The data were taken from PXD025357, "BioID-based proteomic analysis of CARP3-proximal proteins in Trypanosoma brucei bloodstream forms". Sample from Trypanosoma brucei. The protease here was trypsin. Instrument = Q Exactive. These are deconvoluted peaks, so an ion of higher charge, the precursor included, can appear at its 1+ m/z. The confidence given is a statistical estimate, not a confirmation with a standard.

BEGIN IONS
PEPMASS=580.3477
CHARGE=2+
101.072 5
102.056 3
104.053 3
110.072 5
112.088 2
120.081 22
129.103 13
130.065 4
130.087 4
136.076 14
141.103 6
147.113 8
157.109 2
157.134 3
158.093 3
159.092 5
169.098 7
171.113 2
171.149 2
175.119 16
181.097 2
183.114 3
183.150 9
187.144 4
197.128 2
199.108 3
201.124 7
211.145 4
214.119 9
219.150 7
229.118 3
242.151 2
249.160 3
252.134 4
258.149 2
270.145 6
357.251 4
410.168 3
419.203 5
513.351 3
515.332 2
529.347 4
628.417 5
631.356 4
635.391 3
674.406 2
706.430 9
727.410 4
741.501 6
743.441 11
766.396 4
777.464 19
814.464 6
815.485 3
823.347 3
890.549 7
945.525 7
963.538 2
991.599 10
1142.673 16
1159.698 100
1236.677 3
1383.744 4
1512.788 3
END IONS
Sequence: APTIAAAYLIR, probability 0.99
Theoretical neutral mass: 1158.6761 Da
Mass error: +4.1 ppm
Share of listed intensity explained: 26%
Bonds covered: 6 of 10
Organism: Trypanosoma brucei
Observed mass: 1158.681 Da
Residues the ladder does not order: A1-P2, A7-I10
Peak identities: 777.464 [y7], 175.119 [y1], 136.076 [Imm-Y], 991.599 [y9], 706.430 [y6], 214.119 [int. AAA], 890.549 [y8], 169.098 [b2], 141.103 [a2], 270.145 [b3], 252.134 [b3-H2O], 635.391 [y5], 158.093 [y1-NH3], 112.088 [Imm-R-NH3], 157.109 [y1-H2O], 242.151 [a3]